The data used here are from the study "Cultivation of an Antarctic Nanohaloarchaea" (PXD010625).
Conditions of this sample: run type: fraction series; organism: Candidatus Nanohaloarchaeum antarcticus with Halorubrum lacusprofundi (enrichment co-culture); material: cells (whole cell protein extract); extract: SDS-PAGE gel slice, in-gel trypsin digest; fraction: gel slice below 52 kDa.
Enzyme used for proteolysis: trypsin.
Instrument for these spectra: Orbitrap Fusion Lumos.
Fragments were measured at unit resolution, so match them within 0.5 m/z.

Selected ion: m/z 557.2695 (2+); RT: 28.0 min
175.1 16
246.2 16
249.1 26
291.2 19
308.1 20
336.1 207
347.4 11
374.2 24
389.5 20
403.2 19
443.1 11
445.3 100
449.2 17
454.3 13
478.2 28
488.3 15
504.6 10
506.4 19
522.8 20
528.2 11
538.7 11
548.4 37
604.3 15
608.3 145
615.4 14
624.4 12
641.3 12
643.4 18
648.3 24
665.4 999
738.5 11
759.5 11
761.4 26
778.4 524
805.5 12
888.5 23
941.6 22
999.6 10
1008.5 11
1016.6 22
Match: DGYLGYAQAR (99%)
PTMs: none | Calculated mass: 1112.5251 Da | Matched intensity: 84% | Bond coverage: 8 of 9 | Observed mass: 1112.524 Da
Ions assigned: 175.1 is y(1), 246.2 is y(2), 336.1 is b(3), 374.2 is y(3), 445.3 is y(4), 478.2 is a(5), 548.4 is precursor-H2O++, 608.3 is y(5), 648.3 is y(6)-NH3, 665.4 is y(6), 761.4 is y(7)-NH3, 778.4 is y(7), 941.6 is y(8)